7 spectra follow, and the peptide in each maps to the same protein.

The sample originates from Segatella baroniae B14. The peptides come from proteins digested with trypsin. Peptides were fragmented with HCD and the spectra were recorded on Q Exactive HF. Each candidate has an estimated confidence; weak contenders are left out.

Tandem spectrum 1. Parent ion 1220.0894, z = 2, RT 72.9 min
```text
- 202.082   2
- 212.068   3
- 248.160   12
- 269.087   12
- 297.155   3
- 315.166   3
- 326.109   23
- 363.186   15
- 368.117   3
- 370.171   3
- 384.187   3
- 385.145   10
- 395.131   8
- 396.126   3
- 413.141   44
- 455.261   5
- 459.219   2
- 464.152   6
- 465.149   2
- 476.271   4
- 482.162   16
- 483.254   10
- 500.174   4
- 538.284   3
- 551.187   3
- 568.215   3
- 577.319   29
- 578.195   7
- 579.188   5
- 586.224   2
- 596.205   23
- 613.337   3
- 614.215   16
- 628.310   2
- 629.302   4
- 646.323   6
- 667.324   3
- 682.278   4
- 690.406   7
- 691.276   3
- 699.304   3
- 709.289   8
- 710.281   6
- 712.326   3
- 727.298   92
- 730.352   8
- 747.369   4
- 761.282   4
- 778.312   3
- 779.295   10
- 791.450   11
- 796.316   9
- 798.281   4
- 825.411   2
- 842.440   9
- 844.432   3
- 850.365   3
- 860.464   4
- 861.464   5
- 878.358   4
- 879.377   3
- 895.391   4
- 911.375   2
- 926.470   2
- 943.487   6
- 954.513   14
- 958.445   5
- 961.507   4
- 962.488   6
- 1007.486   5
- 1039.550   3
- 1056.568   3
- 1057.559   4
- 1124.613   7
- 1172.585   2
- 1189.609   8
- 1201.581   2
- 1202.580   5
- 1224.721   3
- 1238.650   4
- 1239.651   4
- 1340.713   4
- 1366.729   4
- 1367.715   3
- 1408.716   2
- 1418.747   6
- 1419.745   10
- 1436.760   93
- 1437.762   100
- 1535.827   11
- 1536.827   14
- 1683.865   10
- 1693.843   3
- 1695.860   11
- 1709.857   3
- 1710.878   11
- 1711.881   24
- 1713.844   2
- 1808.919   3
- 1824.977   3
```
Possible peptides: {"NNGGSSNIC[+57.0215]VPTNGIYTITIDTK": "99%"}
Marked peaks:
202.082	internal SN
212.068	b2-17
248.160	y2
269.087	b3-17
297.155	internal SNI-18
315.166	internal SNI
326.109	b4-17
363.186	y3
370.171	internal PTNG
413.141	b5-17
476.271	y4
483.254	internal PTNGI
500.174	b6-17
577.319	y5
614.215	b7-17
690.406	y6
727.298	b8-17
791.450	y7
954.513	y8
1124.613	y10
1238.650	y11
1239.651	y11+i
1418.747	y13-18
1419.745	y13-17
1436.760	y13
1437.762	y13+i
1535.827	y14
1536.827	y14+i
1695.860	y15

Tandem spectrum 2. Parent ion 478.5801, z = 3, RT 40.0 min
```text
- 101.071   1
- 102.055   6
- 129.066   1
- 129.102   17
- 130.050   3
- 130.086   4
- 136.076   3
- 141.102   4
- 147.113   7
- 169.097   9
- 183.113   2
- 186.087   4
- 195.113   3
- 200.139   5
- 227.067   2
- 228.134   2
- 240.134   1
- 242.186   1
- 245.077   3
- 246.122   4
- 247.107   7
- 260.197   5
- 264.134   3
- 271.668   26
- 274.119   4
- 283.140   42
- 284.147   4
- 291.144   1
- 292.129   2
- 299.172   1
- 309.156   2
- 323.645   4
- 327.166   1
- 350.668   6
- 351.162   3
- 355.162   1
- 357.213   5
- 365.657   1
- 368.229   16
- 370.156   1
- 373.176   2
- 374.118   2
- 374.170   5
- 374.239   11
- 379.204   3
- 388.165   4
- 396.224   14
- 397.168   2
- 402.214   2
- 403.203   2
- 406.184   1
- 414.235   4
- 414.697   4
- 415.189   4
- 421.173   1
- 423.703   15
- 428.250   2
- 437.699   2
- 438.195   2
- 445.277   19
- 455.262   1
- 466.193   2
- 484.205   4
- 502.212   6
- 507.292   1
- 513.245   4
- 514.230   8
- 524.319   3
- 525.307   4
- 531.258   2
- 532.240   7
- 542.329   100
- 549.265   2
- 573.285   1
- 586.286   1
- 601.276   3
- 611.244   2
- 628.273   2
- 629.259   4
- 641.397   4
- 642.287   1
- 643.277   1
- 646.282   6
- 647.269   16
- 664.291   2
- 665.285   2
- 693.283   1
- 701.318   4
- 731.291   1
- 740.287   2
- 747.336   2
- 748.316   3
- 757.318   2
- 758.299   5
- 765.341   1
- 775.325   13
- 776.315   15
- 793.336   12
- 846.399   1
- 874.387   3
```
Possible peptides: {"QYKEDEVPANLK": "99%"}
Marked peaks:
101.071	a1
102.055	immonium E
129.102	y1-18
130.086	y1-17
136.076	immonium Y
141.102	internal PA-28
147.113	y1
169.097	internal PA
186.087	internal AN
200.139	internal NL-28
227.067	internal ED-18
228.134	internal NL
242.186	y2-18
245.077	internal ED
260.197	y2
264.134	a2
271.668	y5^2
274.119	b2-18
283.140	internal PAN
292.129	b2
299.172	internal ANL
323.645	b5-18^2
357.213	y3-17
374.118	internal EDE
374.239	y3
388.165	b6-18^2
396.224	internal PANL
397.168	b6^2
402.214	b3-18
428.250	y4-17
437.699	b7-18^2
438.195	b7-17^2
445.277	y4
502.212	internal KEDE
525.307	y5-17
531.258	b4-18
532.240	b4-17
542.329	y5
549.265	b4
641.397	y6
646.282	b5-18
647.269	b5-17
664.291	b5
765.341	a6
775.325	b6-18
776.315	b6-17
793.336	b6
874.387	b7-18

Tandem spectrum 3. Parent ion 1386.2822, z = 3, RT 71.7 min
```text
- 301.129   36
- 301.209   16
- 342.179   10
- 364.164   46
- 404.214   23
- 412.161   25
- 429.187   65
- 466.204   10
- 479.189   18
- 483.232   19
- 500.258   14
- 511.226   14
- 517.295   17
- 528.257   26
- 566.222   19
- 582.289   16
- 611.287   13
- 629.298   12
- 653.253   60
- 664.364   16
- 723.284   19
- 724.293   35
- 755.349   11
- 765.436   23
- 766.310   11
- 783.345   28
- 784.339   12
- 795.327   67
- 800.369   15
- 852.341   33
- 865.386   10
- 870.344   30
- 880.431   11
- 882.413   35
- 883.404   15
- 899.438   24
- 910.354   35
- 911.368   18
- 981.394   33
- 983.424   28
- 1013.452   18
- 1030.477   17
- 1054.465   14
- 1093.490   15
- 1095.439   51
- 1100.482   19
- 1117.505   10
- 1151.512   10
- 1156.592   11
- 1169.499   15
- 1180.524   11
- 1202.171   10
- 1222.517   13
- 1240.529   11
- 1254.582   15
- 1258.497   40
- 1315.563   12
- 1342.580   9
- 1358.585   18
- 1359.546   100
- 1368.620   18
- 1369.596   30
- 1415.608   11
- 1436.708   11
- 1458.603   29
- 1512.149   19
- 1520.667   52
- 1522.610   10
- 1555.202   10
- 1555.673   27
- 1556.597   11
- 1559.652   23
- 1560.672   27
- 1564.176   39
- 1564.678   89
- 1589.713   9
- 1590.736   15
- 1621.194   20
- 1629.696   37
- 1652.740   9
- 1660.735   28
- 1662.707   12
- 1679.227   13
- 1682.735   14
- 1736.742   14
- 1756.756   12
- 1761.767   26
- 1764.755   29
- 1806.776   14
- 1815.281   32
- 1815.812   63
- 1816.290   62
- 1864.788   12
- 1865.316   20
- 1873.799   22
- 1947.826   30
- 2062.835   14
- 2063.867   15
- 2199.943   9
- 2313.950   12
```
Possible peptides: {"WNQVTGNVMSPLNSSVENHDWTTTVTYNADAASSDGC[+57.0215]K": "99%"}
Marked peaks:
301.129	b2
342.179	internal NQV
364.164	y3
412.161	b3-17
429.187	b3
479.189	y4
500.258	a4
511.226	b4-17
528.257	b4
566.222	y5
611.287	b5-18
629.298	b5
653.253	y6
724.293	y7
783.345	b7-17
795.327	y8
800.369	b7
882.413	b8-17
899.438	b8
910.354	y9
981.394	y10
1013.452	b9-17
1030.477	b9
1095.439	y11
1100.482	y20^2
1117.505	b10
1240.529	b22-17^2
1258.497	y12
1358.585	y25^2
1359.546	y13
1415.608	y26^2
1458.603	y14
1512.149	y28-17^2
1520.667	y28^2
1555.673	y29-17^2
1559.652	y15
1564.176	y29^2
1564.678	y29^2+i
1621.194	y30-17^2
1629.696	y30^2
1660.735	y16
1679.227	y31^2
1761.767	y17
1764.755	y33^2
1806.776	y34-17^2
1815.281	y34^2
1947.826	y18
2062.835	y19
2199.943	y20
2313.950	y21

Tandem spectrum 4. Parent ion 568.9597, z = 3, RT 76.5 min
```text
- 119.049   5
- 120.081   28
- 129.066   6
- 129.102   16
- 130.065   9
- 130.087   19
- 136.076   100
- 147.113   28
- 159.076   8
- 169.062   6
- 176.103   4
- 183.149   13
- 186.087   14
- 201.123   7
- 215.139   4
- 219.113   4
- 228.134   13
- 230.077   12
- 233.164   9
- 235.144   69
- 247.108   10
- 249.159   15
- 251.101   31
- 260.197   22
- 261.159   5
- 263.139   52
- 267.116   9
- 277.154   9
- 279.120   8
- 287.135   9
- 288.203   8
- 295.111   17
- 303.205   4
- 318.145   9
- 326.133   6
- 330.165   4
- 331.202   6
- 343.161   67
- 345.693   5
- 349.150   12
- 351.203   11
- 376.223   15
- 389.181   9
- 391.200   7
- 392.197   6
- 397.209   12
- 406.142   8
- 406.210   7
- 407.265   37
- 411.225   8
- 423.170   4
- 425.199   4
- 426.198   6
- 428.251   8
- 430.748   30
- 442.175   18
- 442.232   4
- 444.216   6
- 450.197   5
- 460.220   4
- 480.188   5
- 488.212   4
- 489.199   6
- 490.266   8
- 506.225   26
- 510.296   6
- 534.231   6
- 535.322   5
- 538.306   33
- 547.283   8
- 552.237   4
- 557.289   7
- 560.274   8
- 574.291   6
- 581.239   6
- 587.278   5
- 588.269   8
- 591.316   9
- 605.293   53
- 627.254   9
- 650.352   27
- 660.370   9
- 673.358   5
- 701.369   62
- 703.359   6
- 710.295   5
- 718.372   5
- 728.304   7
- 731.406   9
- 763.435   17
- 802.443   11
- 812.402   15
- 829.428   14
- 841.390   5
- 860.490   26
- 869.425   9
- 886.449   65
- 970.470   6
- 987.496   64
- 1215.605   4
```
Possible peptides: {"VYLNDITGQYMFIK": "99%"}
Marked peaks:
120.081	immonium F
129.102	y1-18
130.087	y1-17
136.076	immonium Y
147.113	y1
159.076	internal TG
186.087	internal GQ
215.139	internal IT
228.134	internal LN
230.077	internal ND
233.164	internal FI-28
235.144	a2
249.159	internal YL-28
260.197	y2
261.159	internal FI
263.139	b2
267.116	internal YM-28
277.154	internal YL
287.135	internal TGQ
295.111	internal YM
330.165	internal DIT
343.161	internal LND
349.150	internal GQY
376.223	b3
391.200	internal YLN
392.197	internal MFI
407.265	y3
423.170	internal QYM
450.197	internal TGQY
480.188	internal GQYM
490.266	b4
506.225	internal YLND
538.306	y4
587.278	b5-18
588.269	b5-17
605.293	b5
701.369	y5
718.372	b6
812.402	y6-17
829.428	y6
869.425	y7-17
886.449	y7
970.470	y8-17
987.496	y8
1215.605	y10
Another precursor seems to contribute: DYPIDAIFGK (2+, m/z 569.79): y3 351.203, y5 535.322, y6 650.352, y7 763.435, y8 860.490

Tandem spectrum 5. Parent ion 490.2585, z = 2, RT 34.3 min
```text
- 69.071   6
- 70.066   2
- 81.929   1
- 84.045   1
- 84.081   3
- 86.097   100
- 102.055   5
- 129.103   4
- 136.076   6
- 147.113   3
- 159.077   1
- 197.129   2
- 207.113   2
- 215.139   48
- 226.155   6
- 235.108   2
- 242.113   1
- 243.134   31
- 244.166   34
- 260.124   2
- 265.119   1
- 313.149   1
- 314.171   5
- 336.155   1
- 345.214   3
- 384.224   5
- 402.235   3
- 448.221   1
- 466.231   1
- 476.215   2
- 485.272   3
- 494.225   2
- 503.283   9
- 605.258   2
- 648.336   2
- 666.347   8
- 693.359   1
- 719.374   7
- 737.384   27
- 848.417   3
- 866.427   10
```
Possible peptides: {"IEAYTGTPK": "99%"}
Marked peaks:
70.066	immonium P
84.045	immonium E-18
84.081	immonium K-17
86.097	immonium L/I
102.055	immonium E
129.103	y1-18
136.076	immonium Y
147.113	y1
159.077	internal TG
207.113	internal AY-28
215.139	a2
226.155	y2-18
235.108	internal AY
242.113	internal TGT-18
243.134	b2
244.166	y2
260.124	internal TGT
265.119	internal YT
314.171	b3
336.155	internal AYT
345.214	y3
384.224	y4-18
402.235	y4
485.272	y5-18
503.283	y5
648.336	y6-18
666.347	y6
719.374	y7-18
737.384	y7
848.417	y8-18
866.427	y8

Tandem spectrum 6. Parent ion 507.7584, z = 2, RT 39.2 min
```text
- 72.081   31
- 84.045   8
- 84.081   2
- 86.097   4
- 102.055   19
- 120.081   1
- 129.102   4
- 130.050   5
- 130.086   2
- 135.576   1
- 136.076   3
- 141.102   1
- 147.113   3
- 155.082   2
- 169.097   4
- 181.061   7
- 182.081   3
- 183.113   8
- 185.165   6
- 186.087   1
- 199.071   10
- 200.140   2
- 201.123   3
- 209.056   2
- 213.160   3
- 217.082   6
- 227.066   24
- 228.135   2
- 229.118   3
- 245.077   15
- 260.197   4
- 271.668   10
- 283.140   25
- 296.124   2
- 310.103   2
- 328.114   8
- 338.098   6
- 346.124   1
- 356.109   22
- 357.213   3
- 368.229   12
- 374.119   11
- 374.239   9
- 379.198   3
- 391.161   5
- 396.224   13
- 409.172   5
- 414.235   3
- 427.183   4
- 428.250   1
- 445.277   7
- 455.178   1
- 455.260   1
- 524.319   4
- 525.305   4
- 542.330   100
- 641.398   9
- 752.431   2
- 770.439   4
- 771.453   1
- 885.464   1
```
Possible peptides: {"EDEVPANLK": "99%"}
Marked peaks:
72.081	immonium V
84.045	immonium E-18
84.081	immonium K-17
86.097	immonium L/I
102.055	a1
129.102	y1-18
130.086	y1-17
141.102	internal PA-28
147.113	y1
169.097	internal PA
186.087	internal AN
200.140	internal NL-28
201.123	internal EV-28
217.082	a2
227.066	b2-18
228.135	internal NL
229.118	internal EV
245.077	b2
260.197	y2
271.668	y5^2
283.140	internal PAN
346.124	a3
356.109	b3-18
357.213	y3-17
374.119	b3
374.239	y3
396.224	internal PANL
428.250	y4-17
445.277	y4
455.178	b4-18
525.305	y5-17
542.330	y5
641.398	y6
752.431	y7-18
770.439	y7
885.464	y8

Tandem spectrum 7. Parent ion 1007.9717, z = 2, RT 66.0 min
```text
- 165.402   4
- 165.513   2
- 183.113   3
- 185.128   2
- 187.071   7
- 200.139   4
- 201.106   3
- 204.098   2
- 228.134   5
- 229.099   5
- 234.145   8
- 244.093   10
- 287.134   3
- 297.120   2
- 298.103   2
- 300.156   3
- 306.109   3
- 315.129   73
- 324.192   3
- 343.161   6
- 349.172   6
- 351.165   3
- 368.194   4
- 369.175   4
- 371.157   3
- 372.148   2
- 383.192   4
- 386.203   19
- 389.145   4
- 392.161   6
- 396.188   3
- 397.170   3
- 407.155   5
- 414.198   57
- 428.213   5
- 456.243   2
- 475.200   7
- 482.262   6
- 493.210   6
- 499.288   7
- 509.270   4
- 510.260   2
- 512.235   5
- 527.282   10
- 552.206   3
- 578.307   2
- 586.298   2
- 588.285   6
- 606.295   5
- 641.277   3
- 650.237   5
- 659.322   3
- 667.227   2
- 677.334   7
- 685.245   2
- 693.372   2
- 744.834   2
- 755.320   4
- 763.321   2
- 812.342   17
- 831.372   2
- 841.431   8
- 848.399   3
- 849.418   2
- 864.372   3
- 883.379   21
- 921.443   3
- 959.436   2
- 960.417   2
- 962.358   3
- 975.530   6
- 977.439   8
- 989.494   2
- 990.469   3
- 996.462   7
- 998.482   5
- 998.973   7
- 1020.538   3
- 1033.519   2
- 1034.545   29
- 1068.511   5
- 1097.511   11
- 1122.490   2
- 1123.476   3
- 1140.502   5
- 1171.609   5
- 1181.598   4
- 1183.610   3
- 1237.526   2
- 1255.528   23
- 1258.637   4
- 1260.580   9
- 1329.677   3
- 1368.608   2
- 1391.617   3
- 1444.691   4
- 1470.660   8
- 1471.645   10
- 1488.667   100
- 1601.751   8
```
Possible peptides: {"ADQVIPMYTIAGNEYDSK": "99%"}
Marked peaks:
185.128	internal IA
187.071	b2
200.139	internal QV-28
201.106	internal PM-28
228.134	internal QV
229.099	internal PM
234.145	y2
244.093	internal DQ
287.134	a3
297.120	b3-18
298.103	b3-17
315.129	b3
343.161	internal DQV
349.172	y3
372.148	internal AGNE
386.203	a4
389.145	internal NEY-18
392.161	internal PMY
396.188	b4-18
397.170	b4-17
407.155	internal NEY
414.198	b4
456.243	internal DQVI
493.210	internal PMYT
499.288	a5
509.270	b5-18
510.260	b5-17
512.235	y4
527.282	b5
606.295	internal PMYTI
641.277	y5
677.334	internal PMYTIA
744.834	y13^2
755.320	y6
812.342	y7
883.379	y8
996.462	y9
998.973	precursor-18^2
1097.511	y10
1260.580	y11
1391.617	y12
1470.660	y13-18
1471.645	y13-17
1488.667	y13
1601.751	y14

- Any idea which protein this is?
  Outer membrane protein (PBR_0330, D8DXY1).

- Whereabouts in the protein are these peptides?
  QYKEDEVPANLK (131-142), EDEVPANLK (134-142), ADQVIPMYTIAGNEYDSK (194-211), NNGGSSNICVPTNGIYTITIDTK (253-275), IEAYTGTPK (292-300), WNQVTGNVMSPLNSSVENHDWTTTVTYNADAASSDGCK (314-351), VYLNDITGQYMFIK (388-401).

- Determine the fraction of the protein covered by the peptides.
  That is 114 of 402 residues, so 28%.